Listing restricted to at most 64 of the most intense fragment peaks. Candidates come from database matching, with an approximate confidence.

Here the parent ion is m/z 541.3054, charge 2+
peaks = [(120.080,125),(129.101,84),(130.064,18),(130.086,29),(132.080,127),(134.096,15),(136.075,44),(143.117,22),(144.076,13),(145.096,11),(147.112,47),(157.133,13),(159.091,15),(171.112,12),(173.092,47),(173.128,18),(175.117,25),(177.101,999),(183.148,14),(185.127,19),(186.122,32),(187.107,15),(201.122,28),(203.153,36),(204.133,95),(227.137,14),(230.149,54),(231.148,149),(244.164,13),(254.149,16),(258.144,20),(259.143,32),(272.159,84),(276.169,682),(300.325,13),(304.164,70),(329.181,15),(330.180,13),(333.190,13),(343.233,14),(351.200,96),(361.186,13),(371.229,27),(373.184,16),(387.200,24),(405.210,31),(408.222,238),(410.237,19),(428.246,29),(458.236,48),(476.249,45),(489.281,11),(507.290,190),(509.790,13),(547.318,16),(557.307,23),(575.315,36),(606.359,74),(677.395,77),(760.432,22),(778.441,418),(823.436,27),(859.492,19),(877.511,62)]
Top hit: [Carbamidomethyl]-FVTAVVGFGK
Match probability: 0.85
Could also be: none found
Molecular formula: C52H80N12O13
Theoretical neutral mass: 1080.5968 Da
Error: -0.5 ppm
Bonds covered: 9 of 9
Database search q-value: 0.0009
From protein: Small ribosomal subunit protein eS30z/eS30y/eS30x (RPS30A, P49689)
Precursor neutral mass: 1080.596 Da
Residues whose order the peaks leave open: none
Fragment matches:
ion	m/z
F immonium	120.080
y1-H2O+	129.101
y1-NH3+	130.086
AV-CO internal	143.117
TA-CO internal	145.096
y1+	147.112
AV internal	171.112
TA internal	173.092
VT-CO internal	173.128
a1+	177.101
y2-H2O+	186.122
y2-NH3+	187.107
VT internal	201.122
y2+	204.133
y5++	254.149
VTA internal	272.159
a2+	276.169
b2+	304.164
y3-H2O+	333.190
y3+	351.200
VGFG internal	361.186
VTAV internal	371.229
b3-H2O+	387.200
b3+	405.210
y4+	408.222
b4-H2O+	458.236
b4+	476.249
y5+	507.290
a5+	547.318
b5-H2O+	557.307
b5+	575.315
y6+	606.359
y7+	677.395
y8-H2O+	760.432
y8+	778.441
y9-H2O+	859.492
y9+	877.511

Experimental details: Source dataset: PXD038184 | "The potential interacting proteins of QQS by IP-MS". Organism: Arabidopsis thaliana. Conditions of this sample: material: anthers; time: flower stage 12-15; extract: immunoprecipitate. The sample was digested using trypsin. Acquired on LTQ with HCD.